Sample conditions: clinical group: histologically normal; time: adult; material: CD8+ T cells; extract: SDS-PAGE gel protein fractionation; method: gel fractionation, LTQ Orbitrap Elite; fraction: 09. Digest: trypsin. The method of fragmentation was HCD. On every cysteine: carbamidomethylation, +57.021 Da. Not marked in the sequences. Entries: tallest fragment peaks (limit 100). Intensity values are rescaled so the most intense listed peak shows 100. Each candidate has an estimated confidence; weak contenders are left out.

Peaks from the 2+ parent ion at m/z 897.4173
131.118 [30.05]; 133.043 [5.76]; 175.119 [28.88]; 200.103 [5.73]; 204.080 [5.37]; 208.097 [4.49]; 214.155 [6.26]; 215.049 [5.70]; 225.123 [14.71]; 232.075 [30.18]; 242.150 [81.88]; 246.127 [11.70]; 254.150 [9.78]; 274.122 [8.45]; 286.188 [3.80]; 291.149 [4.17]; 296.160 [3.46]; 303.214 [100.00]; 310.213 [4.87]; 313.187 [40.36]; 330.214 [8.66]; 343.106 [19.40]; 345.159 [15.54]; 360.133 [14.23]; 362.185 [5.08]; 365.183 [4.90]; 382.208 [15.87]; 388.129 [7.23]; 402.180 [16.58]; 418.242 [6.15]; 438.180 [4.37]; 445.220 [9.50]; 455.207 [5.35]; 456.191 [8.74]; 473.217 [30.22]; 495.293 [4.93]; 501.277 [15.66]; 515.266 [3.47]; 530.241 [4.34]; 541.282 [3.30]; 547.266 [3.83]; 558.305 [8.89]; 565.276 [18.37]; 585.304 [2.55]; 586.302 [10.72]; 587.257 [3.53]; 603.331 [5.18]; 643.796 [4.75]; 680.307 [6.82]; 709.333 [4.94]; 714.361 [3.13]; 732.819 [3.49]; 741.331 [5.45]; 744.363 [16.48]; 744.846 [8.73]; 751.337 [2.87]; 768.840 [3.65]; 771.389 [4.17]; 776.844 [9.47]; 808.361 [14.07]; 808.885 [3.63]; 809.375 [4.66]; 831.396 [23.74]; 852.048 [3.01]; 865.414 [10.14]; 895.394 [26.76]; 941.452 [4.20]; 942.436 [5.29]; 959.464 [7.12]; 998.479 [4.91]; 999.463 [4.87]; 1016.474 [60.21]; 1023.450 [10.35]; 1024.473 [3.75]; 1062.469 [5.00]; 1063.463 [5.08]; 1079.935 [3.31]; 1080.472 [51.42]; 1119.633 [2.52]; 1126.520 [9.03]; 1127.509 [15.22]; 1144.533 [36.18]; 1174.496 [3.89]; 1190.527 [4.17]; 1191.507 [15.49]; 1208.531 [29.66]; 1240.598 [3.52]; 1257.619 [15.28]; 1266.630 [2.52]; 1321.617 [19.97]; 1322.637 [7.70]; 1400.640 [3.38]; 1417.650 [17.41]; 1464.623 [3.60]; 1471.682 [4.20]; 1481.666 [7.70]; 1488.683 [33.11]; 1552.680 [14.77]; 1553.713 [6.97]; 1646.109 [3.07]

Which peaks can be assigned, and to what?
y1 +R at 175.119; y2 +K at 303.214; y3 +D at 418.242; y4 +M(ox) at 565.276; y5 +D at 680.307; y6 +A at 751.337; y7 +G at 808.361; y8 +S at 895.394; y9 +Q at 1023.450; y10 +G at 1080.472; y11 +Q at 1208.531; y12 +L at 1321.617; y13²⁺ +C at 741.331; y14 +A at 1552.680; y14²⁺ at 776.844; b2 +LQ at 242.150; b3 +A at 313.187; b4 +C at 473.217; b5 +L at 586.302; b6 +Q at 714.361; y2-NH3 at 286.188; y4-CH4SO at 501.277; y4-H2O at 547.266; y7-CH4SO at 744.363; y8-CH4SO at 831.396; y10-CH4SO at 1016.474; y10-H2O at 1062.469; y11-CH4SO at 1144.533; y11-H2O at 1190.527; y11-NH3 at 1191.507; y12-CH4SO at 1257.619; y13-CH4SO at 1417.650; y13-NH3 at 1464.623; y13-CH4SO²⁺ at 709.333; y13-NH3²⁺ at 732.819; y14-CH4SO at 1488.683; y14-CH4SO²⁺ at 744.846; b2-NH3 at 225.123; b3-NH3 at 296.160; b4-H2O at 455.207; b4-NH3 at 456.191; a2 at 214.155; a4 at 445.220; a5 at 558.305; precursor-CH4SO²⁺ at 865.414; internal QA at 200.103; internal AC-CO at 204.080; internal AC at 232.075; internal CL-CO at 246.127; internal CL at 274.122; internal ACL at 345.159; internal QAC at 360.133; internal CLQ at 402.180; imm(C(cam)) at 133.043; y10-H2O iso1 at 1063.463

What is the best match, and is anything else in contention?
1. LQACLQGQSGADM(ox)DKR - very strong, 99%

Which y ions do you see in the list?
y1, y2, y3, y4, y5, y6, y7, y8, y9, y10, y11, y12, y13 and y14.

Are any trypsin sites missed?
Number missed: 1, directly after K15.

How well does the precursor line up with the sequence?
With a calculated m/z of 897.4171, the error comes to +0.2 ppm.

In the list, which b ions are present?
b2, b3, b4, b5 and b6.